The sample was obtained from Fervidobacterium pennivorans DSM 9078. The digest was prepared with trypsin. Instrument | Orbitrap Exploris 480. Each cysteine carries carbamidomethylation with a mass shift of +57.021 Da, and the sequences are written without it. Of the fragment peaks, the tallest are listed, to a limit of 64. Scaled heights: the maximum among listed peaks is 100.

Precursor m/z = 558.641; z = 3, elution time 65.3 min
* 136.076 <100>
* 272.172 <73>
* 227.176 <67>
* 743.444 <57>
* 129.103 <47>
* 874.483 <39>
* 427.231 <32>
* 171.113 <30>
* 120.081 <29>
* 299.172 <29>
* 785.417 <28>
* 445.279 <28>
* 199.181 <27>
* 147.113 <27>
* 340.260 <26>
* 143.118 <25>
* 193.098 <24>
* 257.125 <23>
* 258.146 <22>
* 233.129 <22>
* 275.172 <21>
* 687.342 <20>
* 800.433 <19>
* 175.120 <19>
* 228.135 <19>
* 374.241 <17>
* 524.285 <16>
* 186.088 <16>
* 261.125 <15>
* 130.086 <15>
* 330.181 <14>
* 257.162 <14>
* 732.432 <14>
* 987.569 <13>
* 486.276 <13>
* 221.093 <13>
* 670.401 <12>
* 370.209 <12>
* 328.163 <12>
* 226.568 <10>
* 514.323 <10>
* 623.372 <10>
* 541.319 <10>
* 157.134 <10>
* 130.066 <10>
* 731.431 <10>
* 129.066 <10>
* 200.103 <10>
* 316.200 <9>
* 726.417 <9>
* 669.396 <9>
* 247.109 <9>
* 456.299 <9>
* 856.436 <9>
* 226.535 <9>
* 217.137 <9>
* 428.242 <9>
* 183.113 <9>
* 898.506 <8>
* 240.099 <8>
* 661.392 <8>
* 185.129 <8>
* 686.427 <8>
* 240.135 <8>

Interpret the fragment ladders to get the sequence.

Precursor m/z = 558.641, charge = 3+, neutral mass = 1672.901 Da.

y-ion series, C-terminus onward, starting at 19.018 (water plus a proton):
y1 147.113: +128.095 = K
y2 275.172: +128.059 = Q
y3 374.241: +99.069 = V
y4 445.279: +71.038 = A
y6 686.427: +241.148 = a gap that could be L/I + Q
y7 743.444: +57.017 = G
y8 874.483: +131.039 = M
y9 987.569: +113.086 = L/I
From: last y ion; to: whole peptide (MH+); difference: 686.34 = unidentified residues

b ions in order from the N-terminus, measured from a proton (1.007):
b2 171.113: +170.106 = a gap that could be A + V, or G + L/I
b3 299.172: +128.059 = Q
b4 427.231: +128.059 = Q
b5 524.285: +97.054 = P
b6 687.342: +163.057 = Y
b7 800.433: +113.091 = L/I

From these steps alone: [gap 170.106]QQPYLMG[gap 241.148]AVQK. L stands for leucine or isoleucine, which have the same mass.

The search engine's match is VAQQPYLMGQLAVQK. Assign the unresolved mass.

The gap of 170.106 is VA, calculated 170.106.
The gap of 241.148 is QL, calculated 241.143.
Whole peptide: calculated 1672.897 Da, measured 1672.901.

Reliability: 99%
Assignments: y1-H2O (129.103); y1-NH3 (130.086); imm(Y) (136.076); a2 (143.118); y1 (147.113); internal-LA-CO (157.134); b2 (171.113); internal-LA (185.129); internal-GQ (186.088); internal-AQ (200.103); internal-VQ (228.135); internal-PY-CO (233.129); internal-QQ (257.125); y2-H2O (257.162); y2-NH3 (258.146); internal-PY (261.125); y2 (275.172); b3 (299.172); internal-AQQ (328.163); internal-GQLA (370.209); y3 (374.241); b4 (427.231); y4 (445.279); b5 (524.285); y6-NH3 (669.396); y6 (686.427); b6 (687.342); y7-NH3 (726.417); y7 (743.444); b7 (800.433); y8 (874.483); y9 (987.569)